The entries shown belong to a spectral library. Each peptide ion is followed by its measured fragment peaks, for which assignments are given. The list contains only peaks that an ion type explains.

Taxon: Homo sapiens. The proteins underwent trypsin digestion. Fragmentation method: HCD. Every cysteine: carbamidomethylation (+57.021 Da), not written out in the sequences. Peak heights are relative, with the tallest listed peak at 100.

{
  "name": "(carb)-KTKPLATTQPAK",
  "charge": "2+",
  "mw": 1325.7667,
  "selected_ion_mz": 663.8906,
  "ions": [
  {"mz": 101.071, "relInt": 2.2, "label": "immonium Q"},
  {"mz": 129.102, "relInt": 100.0, "label": "y1-H2O"},
  {"mz": 130.086, "relInt": 7.3, "label": "y1-NH3"},
  {"mz": 141.102, "relInt": 4.9, "label": "internal PA-CO"},
  {"mz": 144.113, "relInt": 7.4, "label": "a1"},
  {"mz": 147.113, "relInt": 17.1, "label": "y1"},
  {"mz": 169.097, "relInt": 4.2, "label": "internal PA"},
  {"mz": 183.150, "relInt": 3.7, "label": "internal PL-CO"},
  {"mz": 211.144, "relInt": 1.4, "label": "internal PL"},
  {"mz": 212.139, "relInt": 6.8, "label": "internal TK-H2O"},
  {"mz": 218.149, "relInt": 6.0, "label": "y2"},
  {"mz": 230.114, "relInt": 1.4, "label": "internal TQ"},
  {"mz": 230.150, "relInt": 19.6, "label": "internal TK"},
  {"mz": 245.161, "relInt": 4.1, "label": "a2"},
  {"mz": 255.144, "relInt": 2.2, "label": "b2-H2O"},
  {"mz": 256.129, "relInt": 6.2, "label": "b2-NH3"},
  {"mz": 273.155, "relInt": 9.5, "label": "b2"},
  {"mz": 282.181, "relInt": 2.1, "label": "internal PLA"},
  {"mz": 297.193, "relInt": 3.3, "label": "y3-H2O"},
  {"mz": 315.202, "relInt": 54.5, "label": "y3"},
  {"mz": 331.161, "relInt": 1.1, "label": "internal TTQ"},
  {"mz": 384.226, "relInt": 4.1, "label": "b3-NH3"},
  {"mz": 401.249, "relInt": 1.8, "label": "b3"},
  {"mz": 425.251, "relInt": 4.1, "label": "y4-H2O"},
  {"mz": 426.234, "relInt": 4.2, "label": "y4-NH3"},
  {"mz": 442.764, "relInt": 1.4, "label": "b8^2"},
  {"mz": 443.268, "relInt": 2.6, "label": "y4"},
  {"mz": 463.770, "relInt": 1.8, "label": "y9^2"},
  {"mz": 464.270, "relInt": 2.0, "label": "y9^2 13C"},
  {"mz": 527.817, "relInt": 19.8, "label": "y10^2"},
  {"mz": 544.307, "relInt": 2.1, "label": "y5"},
  {"mz": 569.330, "relInt": 2.3, "label": "y11-H2O^2"},
  {"mz": 578.340, "relInt": 2.0, "label": "y11^2"},
  {"mz": 578.841, "relInt": 2.2, "label": "y11^2 13C"},
  {"mz": 612.335, "relInt": 7.2, "label": "internal PLATTQ"},
  {"mz": 628.337, "relInt": 1.1, "label": "y6-NH3"},
  {"mz": 645.352, "relInt": 6.0, "label": "y6"},
  {"mz": 655.376, "relInt": 15.2, "label": "parent-NH3^2"},
  {"mz": 716.388, "relInt": 9.1, "label": "y7"},
  {"mz": 829.472, "relInt": 5.0, "label": "y8"},
  {"mz": 909.515, "relInt": 1.3, "label": "y9-NH3"},
  {"mz": 926.530, "relInt": 66.8, "label": "y9"},
  {"mz": 995.545, "relInt": 3.9, "label": "b9-NH3"},
  {"mz": 1012.573, "relInt": 5.1, "label": "b9"},
  {"mz": 1054.630, "relInt": 6.8, "label": "y10"},
  {"mz": 1155.655, "relInt": 4.1, "label": "y11"}
]
}
Estimated probability: 99%

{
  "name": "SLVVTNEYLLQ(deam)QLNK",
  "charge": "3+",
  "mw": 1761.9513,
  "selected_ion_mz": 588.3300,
  "ions": [
  {"mz": 129.103, "relInt": 28.1, "label": "y1-H2O"},
  {"mz": 130.087, "relInt": 9.0, "label": "y1-NH3"},
  {"mz": 136.076, "relInt": 54.8, "label": "immonium Y"},
  {"mz": 147.113, "relInt": 15.2, "label": "y1"},
  {"mz": 171.150, "relInt": 9.1, "label": "internal VV-CO"},
  {"mz": 173.129, "relInt": 100.0, "label": "a2"},
  {"mz": 183.114, "relInt": 2.6, "label": "b2-H2O"},
  {"mz": 185.166, "relInt": 2.8, "label": "internal LV-CO"},
  {"mz": 199.144, "relInt": 5.1, "label": "internal VV"},
  {"mz": 199.182, "relInt": 4.4, "label": "internal LL-CO"},
  {"mz": 200.141, "relInt": 1.9, "label": "internal LN-CO"},
  {"mz": 201.124, "relInt": 57.8, "label": "b2"},
  {"mz": 213.160, "relInt": 2.2, "label": "internal LV"},
  {"mz": 215.140, "relInt": 5.3, "label": "internal LQ(deam)-CO"},
  {"mz": 216.100, "relInt": 4.9, "label": "internal TN"},
  {"mz": 226.084, "relInt": 2.9, "label": "internal NE-H2O"},
  {"mz": 227.176, "relInt": 9.3, "label": "internal LL"},
  {"mz": 228.135, "relInt": 2.3, "label": "internal LN"},
  {"mz": 243.135, "relInt": 4.5, "label": "internal LQ(deam)"},
  {"mz": 244.094, "relInt": 3.6, "label": "internal NE"},
  {"mz": 244.131, "relInt": 4.6, "label": "y2-NH3"},
  {"mz": 258.110, "relInt": 3.9, "label": "internal Q(deam)Q"},
  {"mz": 261.157, "relInt": 28.8, "label": "y2"},
  {"mz": 282.183, "relInt": 4.1, "label": "b3-H2O"},
  {"mz": 300.192, "relInt": 21.3, "label": "b3"},
  {"mz": 345.141, "relInt": 11.3, "label": "internal TNE"},
  {"mz": 371.193, "relInt": 8.9, "label": "internal LQ(deam)Q"},
  {"mz": 374.241, "relInt": 10.7, "label": "y3"},
  {"mz": 407.159, "relInt": 9.3, "label": "internal NEY"},
  {"mz": 444.211, "relInt": 5.5, "label": "internal VTNE"},
  {"mz": 484.281, "relInt": 4.2, "label": "internal LLQ(deam)Q"},
  {"mz": 485.276, "relInt": 16.4, "label": "y4-NH3"},
  {"mz": 502.301, "relInt": 4.8, "label": "y4"},
  {"mz": 631.347, "relInt": 32.5, "label": "y5"},
  {"mz": 743.401, "relInt": 18.1, "label": "b7"},
  {"mz": 744.431, "relInt": 49.9, "label": "y6"},
  {"mz": 857.516, "relInt": 17.3, "label": "y7"},
  {"mz": 1020.584, "relInt": 8.1, "label": "y8"}
]
}
Estimated probability: 90%

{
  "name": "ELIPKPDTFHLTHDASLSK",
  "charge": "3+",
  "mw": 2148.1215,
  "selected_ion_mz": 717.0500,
  "ions": [
  {"mz": 110.072, "relInt": 16.8, "label": "immonium H"},
  {"mz": 120.082, "relInt": 2.8, "label": "immonium F"},
  {"mz": 129.103, "relInt": 73.3, "label": "y1-H2O"},
  {"mz": 130.087, "relInt": 9.6, "label": "y1-NH3"},
  {"mz": 147.114, "relInt": 9.8, "label": "y1"},
  {"mz": 173.130, "relInt": 6.0, "label": "internal SL-CO"},
  {"mz": 185.093, "relInt": 4.4, "label": "internal PD-CO"},
  {"mz": 201.125, "relInt": 2.7, "label": "internal SL"},
  {"mz": 213.088, "relInt": 5.5, "label": "internal PD"},
  {"mz": 215.140, "relInt": 100.0, "label": "a2"},
  {"mz": 216.138, "relInt": 11.0, "label": "y2-H2O"},
  {"mz": 225.124, "relInt": 25.6, "label": "b2-H2O"},
  {"mz": 226.156, "relInt": 45.4, "label": "internal PK"},
  {"mz": 234.146, "relInt": 27.2, "label": "y2"},
  {"mz": 243.135, "relInt": 86.4, "label": "b2"},
  {"mz": 253.095, "relInt": 4.6, "label": "internal HD"},
  {"mz": 314.137, "relInt": 5.8, "label": "internal PDT"},
  {"mz": 347.232, "relInt": 7.8, "label": "y3"},
  {"mz": 379.196, "relInt": 2.5, "label": "y7^2"},
  {"mz": 434.264, "relInt": 11.8, "label": "y4"},
  {"mz": 438.237, "relInt": 6.0, "label": "internal PKPD"},
  {"mz": 461.205, "relInt": 5.2, "label": "internal PDTF"},
  {"mz": 487.290, "relInt": 2.5, "label": "y5-H2O"},
  {"mz": 505.301, "relInt": 31.9, "label": "y5"},
  {"mz": 545.787, "relInt": 2.4, "label": "y10-H2O^2"},
  {"mz": 554.791, "relInt": 6.6, "label": "y10^2"},
  {"mz": 589.819, "relInt": 4.4, "label": "b10^2"},
  {"mz": 598.267, "relInt": 12.3, "label": "internal PDTFH"},
  {"mz": 620.328, "relInt": 15.4, "label": "y6"},
  {"mz": 678.847, "relInt": 9.2, "label": "y12^2"},
  {"mz": 686.353, "relInt": 21.6, "label": "internal PKPDTF"},
  {"mz": 711.042, "relInt": 2.5, "label": "parent-H2O^3"},
  {"mz": 711.353, "relInt": 15.5, "label": "internal PDTFHL"},
  {"mz": 736.365, "relInt": 6.1, "label": "y13^2"},
  {"mz": 757.388, "relInt": 22.0, "label": "y7"},
  {"mz": 775.887, "relInt": 20.1, "label": "y14-H2O^2"},
  {"mz": 784.893, "relInt": 99.6, "label": "y14^2"},
  {"mz": 840.427, "relInt": 8.2, "label": "y8-H2O"},
  {"mz": 848.944, "relInt": 8.6, "label": "y15^2"},
  {"mz": 858.435, "relInt": 44.7, "label": "y8"},
  {"mz": 888.465, "relInt": 5.8, "label": "y16-H2O^2"},
  {"mz": 897.468, "relInt": 37.3, "label": "y16^2"},
  {"mz": 971.520, "relInt": 25.0, "label": "y9"},
  {"mz": 1041.567, "relInt": 5.7, "label": "b9"},
  {"mz": 1108.583, "relInt": 13.2, "label": "y10"},
  {"mz": 1255.642, "relInt": 5.0, "label": "y11"},
  {"mz": 1356.696, "relInt": 4.2, "label": "y12"},
  {"mz": 1568.777, "relInt": 11.1, "label": "y14"}
]
}
Estimated probability: 99%